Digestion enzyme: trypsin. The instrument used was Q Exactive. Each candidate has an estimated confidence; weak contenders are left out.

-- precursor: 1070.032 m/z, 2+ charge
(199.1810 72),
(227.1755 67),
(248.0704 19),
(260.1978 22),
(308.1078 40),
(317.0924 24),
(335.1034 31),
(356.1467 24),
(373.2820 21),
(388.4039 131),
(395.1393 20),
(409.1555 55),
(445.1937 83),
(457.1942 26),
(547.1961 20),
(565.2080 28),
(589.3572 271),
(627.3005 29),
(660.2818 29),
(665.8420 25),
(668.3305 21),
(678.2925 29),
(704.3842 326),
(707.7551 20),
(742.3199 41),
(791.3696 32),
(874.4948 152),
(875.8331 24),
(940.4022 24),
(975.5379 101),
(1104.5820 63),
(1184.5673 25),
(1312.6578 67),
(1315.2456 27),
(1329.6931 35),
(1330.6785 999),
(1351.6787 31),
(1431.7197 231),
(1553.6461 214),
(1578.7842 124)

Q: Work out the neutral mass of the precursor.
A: 2138.049 Da; that is (m/z − 1.00728) times 2.

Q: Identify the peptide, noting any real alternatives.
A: ILSSC[Carbamidomethyl]FTPEETGIN[Deamidated]SELIK
Match probability: 99%

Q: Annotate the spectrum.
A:
1330.6785	y12
704.3842	y6
589.3572	y5
1431.7197	y13
874.4948	y8
1578.7842	y14
975.5379	y9
445.1937	int. IN[Deamidated]SE
199.1810	a2
1312.6578	y12-H2O
227.1755	b2
1104.5820	y10
409.1555	int. C[Carbamidomethyl]FT
308.1078	int. C[Carbamidomethyl]F
335.1034	int. SSC[Carbamidomethyl]
627.3005	int. PEETGI
457.1942	int. TPEE
665.8420	y12 2+
317.0924	int. SSC[Carbamidomethyl]-H2O
356.1467	int. PEE
260.1978	y2
373.2820	y3
395.1393	int. SC[Carbamidomethyl]F
248.0704	int. SC[Carbamidomethyl]

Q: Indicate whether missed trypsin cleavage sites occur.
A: Count: 0.

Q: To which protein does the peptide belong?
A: V-type ATP synthase beta chain (atpB, A0A0B7GT84, Treponema phagedenis), residues 407 to 425.

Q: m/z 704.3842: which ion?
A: m/z 704.3842 represents y6, namely the last 6 residues (NSELIK), charge 1+.